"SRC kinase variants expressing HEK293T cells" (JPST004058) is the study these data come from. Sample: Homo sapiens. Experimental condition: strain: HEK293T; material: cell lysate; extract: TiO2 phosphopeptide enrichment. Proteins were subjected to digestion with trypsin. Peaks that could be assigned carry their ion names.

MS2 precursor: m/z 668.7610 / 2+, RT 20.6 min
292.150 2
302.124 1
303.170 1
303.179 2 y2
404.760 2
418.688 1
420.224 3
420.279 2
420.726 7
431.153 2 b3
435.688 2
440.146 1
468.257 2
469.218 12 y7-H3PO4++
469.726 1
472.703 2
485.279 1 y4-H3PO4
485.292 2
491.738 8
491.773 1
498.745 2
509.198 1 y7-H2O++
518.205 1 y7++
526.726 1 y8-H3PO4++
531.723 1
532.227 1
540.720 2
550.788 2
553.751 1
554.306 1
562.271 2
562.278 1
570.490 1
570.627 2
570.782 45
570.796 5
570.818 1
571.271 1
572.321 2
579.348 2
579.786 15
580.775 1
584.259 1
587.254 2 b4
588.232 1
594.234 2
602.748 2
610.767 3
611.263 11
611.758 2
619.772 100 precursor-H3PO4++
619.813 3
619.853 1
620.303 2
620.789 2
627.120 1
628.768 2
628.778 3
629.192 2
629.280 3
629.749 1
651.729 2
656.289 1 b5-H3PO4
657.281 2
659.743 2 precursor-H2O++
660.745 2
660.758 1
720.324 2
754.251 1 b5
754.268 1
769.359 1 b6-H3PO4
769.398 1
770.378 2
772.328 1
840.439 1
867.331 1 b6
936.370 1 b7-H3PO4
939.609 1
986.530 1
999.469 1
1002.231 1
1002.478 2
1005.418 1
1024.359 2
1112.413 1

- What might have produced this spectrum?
  WDERS[Phospho]LS[Phospho]QR - 0.99

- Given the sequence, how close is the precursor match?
  The calculated m/z comes out at 668.7578, for an error of +4.8 ppm.